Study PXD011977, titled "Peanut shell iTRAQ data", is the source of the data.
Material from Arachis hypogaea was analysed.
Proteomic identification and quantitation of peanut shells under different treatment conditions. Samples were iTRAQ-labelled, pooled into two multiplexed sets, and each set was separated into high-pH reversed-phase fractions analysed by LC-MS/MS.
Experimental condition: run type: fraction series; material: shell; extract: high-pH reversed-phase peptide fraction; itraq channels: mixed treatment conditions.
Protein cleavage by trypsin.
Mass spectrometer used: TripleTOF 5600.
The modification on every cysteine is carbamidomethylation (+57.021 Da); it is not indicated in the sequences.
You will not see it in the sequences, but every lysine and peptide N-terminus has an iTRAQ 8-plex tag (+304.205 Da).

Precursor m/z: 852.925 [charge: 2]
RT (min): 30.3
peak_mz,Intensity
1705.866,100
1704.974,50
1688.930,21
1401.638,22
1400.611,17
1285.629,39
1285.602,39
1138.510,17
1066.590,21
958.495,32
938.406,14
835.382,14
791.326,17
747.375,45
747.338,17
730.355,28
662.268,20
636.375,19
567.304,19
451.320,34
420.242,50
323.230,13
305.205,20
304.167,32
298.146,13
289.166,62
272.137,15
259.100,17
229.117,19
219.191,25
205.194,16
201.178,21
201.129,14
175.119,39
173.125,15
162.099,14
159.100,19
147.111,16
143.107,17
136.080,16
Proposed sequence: DFYLDLTEDNR, probability 99%
Modifications: only the fixed ones; Monoisotopic mass: 1703.8309 Da; Bonds covered: 5 of 10; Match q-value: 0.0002; Order not fixed by the main ion series: Y3-D5, L6-D9
Explained peaks:
289.166: y2
420.242: b1
747.375: y6
175.119: y1
1285.602: y10
958.495: b5
730.355: y6-NH3
567.304: b2
272.137: y2-NH3